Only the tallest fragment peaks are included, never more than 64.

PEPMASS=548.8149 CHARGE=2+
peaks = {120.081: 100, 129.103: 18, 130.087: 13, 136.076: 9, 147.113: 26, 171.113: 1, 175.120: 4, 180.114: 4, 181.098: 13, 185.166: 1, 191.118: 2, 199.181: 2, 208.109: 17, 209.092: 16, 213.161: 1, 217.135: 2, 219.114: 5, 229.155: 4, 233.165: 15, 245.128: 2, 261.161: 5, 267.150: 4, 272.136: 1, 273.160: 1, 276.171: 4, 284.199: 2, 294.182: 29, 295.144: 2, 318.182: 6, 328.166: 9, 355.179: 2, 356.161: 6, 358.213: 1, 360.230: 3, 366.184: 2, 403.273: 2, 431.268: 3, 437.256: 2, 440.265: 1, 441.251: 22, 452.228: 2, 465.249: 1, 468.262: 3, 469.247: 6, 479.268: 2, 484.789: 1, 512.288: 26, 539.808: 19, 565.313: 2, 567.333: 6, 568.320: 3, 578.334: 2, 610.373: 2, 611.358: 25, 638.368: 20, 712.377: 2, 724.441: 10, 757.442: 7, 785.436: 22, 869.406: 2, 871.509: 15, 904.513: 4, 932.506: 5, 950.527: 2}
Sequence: QPFLVAFFK - confident
Calculated monoisotopic mass: 1095.6117 Da | Mass error: +3.2 ppm | Intensity explained: 86% | Cleavages seen: 8 of 8 | Protein match: TGF-beta family profile domain-containing protein (A0A8R1WLT1) | Location: 261-269 | Observed mass: 1095.615 Da | Order not fixed by the main ion series: none
Fragment matches:
y1 147.113
y2 294.182
y3 441.251
y4 512.288
y5 611.358
y6 724.441
y7 871.509
y8^2+ 484.789
y1-H2O 129.103
y1-NH3 130.087
y2-H2O 276.171
b2-H2O 208.109
b2-NH3 209.092
b3-H2O 355.179
b3-NH3 356.161
b4-H2O 468.262
b4-NH3 469.247
b5-H2O 567.333
b5-NH3 568.320
b6-H2O 638.368
b7-H2O 785.436
b8-H2O 932.506
parent-H2O^2+ 539.808
VA internal 171.113
LV-CO internal 185.166
AF-CO internal 191.118
LV internal 213.161
PF-CO internal 217.135
AF internal 219.114
FL-CO internal 233.165
PF internal 245.128
FL internal 261.161
FF-CO internal 267.150
LVA internal 284.199
FF internal 295.144
VAF internal 318.182
PFL internal 358.213
FLV internal 360.230
AFF internal 366.184
FLVA internal 431.268
VAFF internal 465.249
F immonium 120.081

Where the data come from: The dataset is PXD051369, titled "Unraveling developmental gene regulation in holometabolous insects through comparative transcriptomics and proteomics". The origin of the sample is Bombyx mori. The sample: material: whole animal; time: pupa, day 3 post-pupation; stage: pupa. Cleaved with trypsin. Precursors were fragmented using HCD; instrument: Orbitrap Exploris 480.